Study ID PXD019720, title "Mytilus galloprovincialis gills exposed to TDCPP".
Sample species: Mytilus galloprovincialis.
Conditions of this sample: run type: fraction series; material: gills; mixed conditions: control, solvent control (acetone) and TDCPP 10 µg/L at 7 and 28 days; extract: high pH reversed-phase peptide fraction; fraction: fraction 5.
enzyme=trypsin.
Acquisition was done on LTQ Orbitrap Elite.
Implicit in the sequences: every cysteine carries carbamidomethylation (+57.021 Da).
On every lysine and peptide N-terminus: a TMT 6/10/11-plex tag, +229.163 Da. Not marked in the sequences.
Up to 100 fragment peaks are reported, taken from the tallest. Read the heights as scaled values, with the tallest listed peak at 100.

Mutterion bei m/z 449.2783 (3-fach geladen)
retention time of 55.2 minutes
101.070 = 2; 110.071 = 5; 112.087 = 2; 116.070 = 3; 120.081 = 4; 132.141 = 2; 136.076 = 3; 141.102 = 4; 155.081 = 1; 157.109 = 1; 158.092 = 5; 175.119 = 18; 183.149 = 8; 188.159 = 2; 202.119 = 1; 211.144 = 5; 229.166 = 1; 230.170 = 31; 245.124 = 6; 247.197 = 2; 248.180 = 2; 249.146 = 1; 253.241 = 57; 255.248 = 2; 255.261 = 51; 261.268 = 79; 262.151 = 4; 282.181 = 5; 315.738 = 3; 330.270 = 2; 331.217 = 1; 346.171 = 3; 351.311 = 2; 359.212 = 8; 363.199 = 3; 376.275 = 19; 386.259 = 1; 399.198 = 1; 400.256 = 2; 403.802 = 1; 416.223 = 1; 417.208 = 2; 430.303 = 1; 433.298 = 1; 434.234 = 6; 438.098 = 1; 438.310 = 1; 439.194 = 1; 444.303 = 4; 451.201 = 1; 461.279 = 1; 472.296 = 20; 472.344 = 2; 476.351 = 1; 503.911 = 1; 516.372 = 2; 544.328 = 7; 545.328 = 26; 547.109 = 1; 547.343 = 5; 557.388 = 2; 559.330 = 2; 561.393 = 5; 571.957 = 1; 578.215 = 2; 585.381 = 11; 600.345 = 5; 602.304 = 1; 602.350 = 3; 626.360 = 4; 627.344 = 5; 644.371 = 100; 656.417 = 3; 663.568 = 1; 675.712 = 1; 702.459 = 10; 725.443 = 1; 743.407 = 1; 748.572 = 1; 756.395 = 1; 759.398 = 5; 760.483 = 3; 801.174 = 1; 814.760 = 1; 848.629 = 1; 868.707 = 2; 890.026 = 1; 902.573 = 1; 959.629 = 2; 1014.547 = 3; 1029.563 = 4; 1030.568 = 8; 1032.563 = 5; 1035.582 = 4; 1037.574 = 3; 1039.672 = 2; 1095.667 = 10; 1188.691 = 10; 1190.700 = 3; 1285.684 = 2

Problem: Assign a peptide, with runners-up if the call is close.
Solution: KDPLATSR (99%)

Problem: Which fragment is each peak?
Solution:
ion	m/z
y1	175.119
y2	262.151
y3	363.199
y4	434.234
y6	644.371
y7	759.398
b2	702.459
b3++	400.256
y1-H2O	157.109
y1-NH3	158.092
y2-NH3	245.124
y3-NH3	346.171
y4-H2O	416.223
y4-NH3	417.208
y6-H2O	626.360
y6-NH3	627.344
PLA internal	282.181
immonium R-NH3	112.087
tag ion	230.170

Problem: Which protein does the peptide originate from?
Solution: Microtubule-associated protein 1 (MGAL_10B001951, A0A8B6FCP0), residues 1345 to 1352.